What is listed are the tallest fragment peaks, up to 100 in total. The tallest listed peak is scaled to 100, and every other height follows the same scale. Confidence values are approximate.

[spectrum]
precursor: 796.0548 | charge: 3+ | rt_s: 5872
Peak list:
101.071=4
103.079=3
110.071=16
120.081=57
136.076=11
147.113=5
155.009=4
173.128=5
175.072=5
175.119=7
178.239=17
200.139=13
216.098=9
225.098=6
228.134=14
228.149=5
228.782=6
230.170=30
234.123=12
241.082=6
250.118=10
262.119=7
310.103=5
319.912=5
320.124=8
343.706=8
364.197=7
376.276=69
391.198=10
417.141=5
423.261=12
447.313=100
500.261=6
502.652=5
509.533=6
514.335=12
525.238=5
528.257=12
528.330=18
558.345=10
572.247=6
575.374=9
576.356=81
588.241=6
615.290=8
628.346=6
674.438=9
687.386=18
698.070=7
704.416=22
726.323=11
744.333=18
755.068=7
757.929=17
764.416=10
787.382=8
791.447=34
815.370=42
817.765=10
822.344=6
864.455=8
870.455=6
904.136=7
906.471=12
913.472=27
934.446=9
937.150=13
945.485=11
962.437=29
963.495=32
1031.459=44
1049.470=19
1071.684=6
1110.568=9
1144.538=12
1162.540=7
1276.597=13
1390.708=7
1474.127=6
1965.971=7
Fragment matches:
101.071 → Imm-Q
110.071 → Imm-H
120.081 → Imm-F
136.076 → Imm-Y
200.139 → a2
216.098 → internal SQ
225.098 → internal HS
228.134 → b2
230.170 → cleaved tag
234.123 → internal NF-CO
262.119 → internal NF
320.124 → internal FGD
343.706 → y4-H2O++
376.276 → y1
391.198 → b3
447.313 → y2
500.261 → a4
525.238 → b9++
528.257 → b4
558.345 → y3-H2O
576.356 → y3
615.290 → b5
687.386 → y4-NH3
704.416 → y4
726.323 → b6-H2O
744.333 → b6
791.447 → y5
815.370 → b7
906.471 → y6
934.446 → a8
945.485 → y7-H2O
962.437 → b8
963.495 → y7
1031.459 → b9-H2O
1049.470 → b9
1110.568 → y8
1144.538 → b10-H2O
1276.597 → b11
Putative peptide: NLYHSEAFSINFGDSQEAK(tmt)
Assignment confidence: 0.99
Calculated mass: 2385.1440 Da; Precursor error: -0.6 ppm; Intensity explained: 71%; Measured neutral mass: 2385.143 Da

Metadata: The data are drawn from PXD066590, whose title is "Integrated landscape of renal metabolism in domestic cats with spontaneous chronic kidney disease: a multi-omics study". Source organism: Felis catus. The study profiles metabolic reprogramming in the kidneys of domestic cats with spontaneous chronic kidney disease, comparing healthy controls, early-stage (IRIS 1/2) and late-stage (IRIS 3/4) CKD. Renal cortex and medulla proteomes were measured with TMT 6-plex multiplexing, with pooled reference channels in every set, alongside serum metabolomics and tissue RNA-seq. Sample details: material: kidney medulla. Digestion: trypsin. Note that the instrument was Orbitrap Fusion Lumos.